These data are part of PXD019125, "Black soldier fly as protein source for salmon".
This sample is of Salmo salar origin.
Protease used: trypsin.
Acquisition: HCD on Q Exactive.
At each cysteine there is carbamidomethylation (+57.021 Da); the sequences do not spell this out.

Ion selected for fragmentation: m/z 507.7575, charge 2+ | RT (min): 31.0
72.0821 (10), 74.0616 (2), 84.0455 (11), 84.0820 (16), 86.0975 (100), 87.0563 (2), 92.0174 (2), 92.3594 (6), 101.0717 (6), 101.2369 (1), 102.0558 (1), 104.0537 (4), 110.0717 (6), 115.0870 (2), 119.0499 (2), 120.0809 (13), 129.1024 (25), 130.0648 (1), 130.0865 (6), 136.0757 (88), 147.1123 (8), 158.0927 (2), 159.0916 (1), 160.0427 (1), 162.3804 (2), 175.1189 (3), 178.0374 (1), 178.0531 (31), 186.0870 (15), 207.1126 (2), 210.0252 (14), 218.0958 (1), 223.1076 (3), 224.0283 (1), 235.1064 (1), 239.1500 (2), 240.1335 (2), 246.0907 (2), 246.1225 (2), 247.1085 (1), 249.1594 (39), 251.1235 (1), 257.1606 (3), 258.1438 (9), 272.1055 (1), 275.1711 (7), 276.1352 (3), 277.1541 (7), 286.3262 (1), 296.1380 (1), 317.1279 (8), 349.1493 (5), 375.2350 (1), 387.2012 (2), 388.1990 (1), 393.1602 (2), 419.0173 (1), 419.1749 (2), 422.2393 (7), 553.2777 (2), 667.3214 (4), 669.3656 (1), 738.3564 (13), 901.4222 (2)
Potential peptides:
1) LYANMFQK (prob. 98%)
Modified residues: none | Molecular formula: C47H71N11O12S | Precursor mass error: +0.0 ppm | Explained intensity: 79% | Bonds covered: 7 of 7 | Measured neutral mass: 1013.500 Da
What each peak is: y1 147.1123, y2 275.1711, y3 422.2393, y4 553.2777, y5 667.3214, y6 738.3564, y7 901.4222, b2 277.1541, y1-H2O 129.1024, y1-NH3 130.0865, y2-H2O 257.1606, y2-NH3 258.1438, a2 249.1594, internal-AN-CO 158.0927, internal-AN 186.0870, internal-YA-CO 207.1126, internal-NM-CO 218.0958, internal-YA 235.1064, internal-NM 246.0907, internal-FQ 276.1352, internal-ANM 317.1279, internal-YAN 349.1493, internal-NMF 393.1602, Q-NH3 immonium 84.0455, K-NH3 immonium 84.0820, L/I immonium 86.0975, N immonium 87.0563, Q immonium 101.0717, M immonium 104.0537, F immonium 120.0809, Y immonium 136.0757